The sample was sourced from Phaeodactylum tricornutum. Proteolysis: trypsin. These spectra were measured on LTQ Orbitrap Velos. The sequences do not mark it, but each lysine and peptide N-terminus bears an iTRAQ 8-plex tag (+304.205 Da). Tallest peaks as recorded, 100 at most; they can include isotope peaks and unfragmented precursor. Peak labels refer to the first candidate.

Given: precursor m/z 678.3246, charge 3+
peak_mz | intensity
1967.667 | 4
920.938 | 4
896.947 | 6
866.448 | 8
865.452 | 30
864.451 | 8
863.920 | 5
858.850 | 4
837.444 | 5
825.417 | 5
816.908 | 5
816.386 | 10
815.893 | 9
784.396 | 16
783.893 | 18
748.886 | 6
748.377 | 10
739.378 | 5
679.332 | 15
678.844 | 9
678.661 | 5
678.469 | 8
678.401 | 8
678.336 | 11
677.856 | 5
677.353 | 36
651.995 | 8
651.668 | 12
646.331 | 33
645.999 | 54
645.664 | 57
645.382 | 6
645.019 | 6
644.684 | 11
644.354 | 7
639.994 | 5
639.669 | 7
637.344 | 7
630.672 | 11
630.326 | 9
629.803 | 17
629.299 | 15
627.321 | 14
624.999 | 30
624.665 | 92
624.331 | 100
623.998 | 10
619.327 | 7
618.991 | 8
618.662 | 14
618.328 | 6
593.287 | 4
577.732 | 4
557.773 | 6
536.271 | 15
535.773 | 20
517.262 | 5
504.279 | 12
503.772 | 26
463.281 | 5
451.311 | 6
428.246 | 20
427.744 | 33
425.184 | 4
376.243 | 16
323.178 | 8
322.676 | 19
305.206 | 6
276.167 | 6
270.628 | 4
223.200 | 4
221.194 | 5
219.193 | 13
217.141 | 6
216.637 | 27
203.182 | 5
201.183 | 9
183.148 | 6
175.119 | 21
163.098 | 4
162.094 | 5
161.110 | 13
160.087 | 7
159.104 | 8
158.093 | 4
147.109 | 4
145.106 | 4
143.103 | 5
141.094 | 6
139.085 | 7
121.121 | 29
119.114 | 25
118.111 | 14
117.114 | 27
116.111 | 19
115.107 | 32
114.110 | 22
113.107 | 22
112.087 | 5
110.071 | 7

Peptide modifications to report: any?
Yes. Modification(s): oxidation on M7 and phosphorylation on S8.

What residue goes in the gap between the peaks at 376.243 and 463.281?
A gap of 87.038 fits serine (S), residue mass 87.032.

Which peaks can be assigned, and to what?
precursor-H3PO4(3+) 645.66
precursor-H3PO4(3+) M+1 646.00
y7(2+) 427.74
precursor-H3PO4(3+) M+2 646.33
reporter 115.11
b6 865.45
reporter 121.12
y3(2+) 216.64
reporter 117.11
reporter 119.11
reporter 113.11
reporter 114.11
y1 175.12
y7(2+) M+1 428.25
y9-H3PO4(2+) 535.77
y5(2+) 322.68
reporter 116.11
b1 376.24
y9-H3PO4(2+) M+1 536.27
y5-NH3 627.32
reporter 118.11
y5(2+) M+1 323.18
b6 M+1 866.45
b4 637.34
y5 644.35
y3(2+) M+1 217.14
y2 276.17
b2 463.28
y7-NH3 837.44
imm. R-NH3 112.09
y10-H3PO4(2+) 593.29
y1-NH3 158.09

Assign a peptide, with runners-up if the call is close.
1. ASSSIDM[+15.9949]S[+79.9663]PLPDRTR - 0.99